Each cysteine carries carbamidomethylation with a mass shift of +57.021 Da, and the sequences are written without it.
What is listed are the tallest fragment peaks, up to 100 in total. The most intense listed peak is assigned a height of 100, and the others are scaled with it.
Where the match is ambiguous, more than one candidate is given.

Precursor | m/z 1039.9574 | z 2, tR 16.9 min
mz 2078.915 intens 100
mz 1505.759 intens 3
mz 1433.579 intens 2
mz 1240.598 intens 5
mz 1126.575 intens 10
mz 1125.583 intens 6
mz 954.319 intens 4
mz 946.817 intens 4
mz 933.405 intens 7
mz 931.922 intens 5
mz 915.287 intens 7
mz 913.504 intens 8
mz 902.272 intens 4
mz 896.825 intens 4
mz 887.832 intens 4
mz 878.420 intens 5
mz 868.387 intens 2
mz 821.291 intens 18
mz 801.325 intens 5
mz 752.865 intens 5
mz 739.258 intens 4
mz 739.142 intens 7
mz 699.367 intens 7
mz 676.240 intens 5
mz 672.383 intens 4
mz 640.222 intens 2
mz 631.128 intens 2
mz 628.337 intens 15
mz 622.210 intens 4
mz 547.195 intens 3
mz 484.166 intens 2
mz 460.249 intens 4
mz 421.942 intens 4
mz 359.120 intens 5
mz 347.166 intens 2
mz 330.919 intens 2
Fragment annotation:
- 347.166: y3
- 359.120: int(NDE)
- 460.249: y4
- 628.337: y6
- 676.240: b6
- 699.367: y7
- 752.865: y14^2
- 821.291: b7-H2O
- 913.504: y9
- 931.922: y17^2
- 954.319: b8
- 1125.583: y11
- 1240.598: y12
- 1433.579: b13-H2O
- 2078.915: parent
Matches:
* ESNDETYDPDTLAPALDGR (near certain)
Modifications: none; Elemental formula: C86H131N23O37; Error: -3.5 ppm; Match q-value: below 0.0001; Protein match: Vacuolar amino acid transporter 1 (AVT1, P47082); Neutral mass: 2077.900 Da; Residues whose order the peaks leave open: E1-S2, N3-E5, P9-D10, T11-L12, P14-A15, D17-R19

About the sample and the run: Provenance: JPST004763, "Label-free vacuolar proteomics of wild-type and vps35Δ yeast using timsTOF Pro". This one is from Saccharomyces cerevisiae. Conditions of this sample: strain: BY4741; material: isolated vacuoles; genotype: vps35 deletion; time: stationary phase. For digestion, trypsin was used. Measured on timsTOF Pro.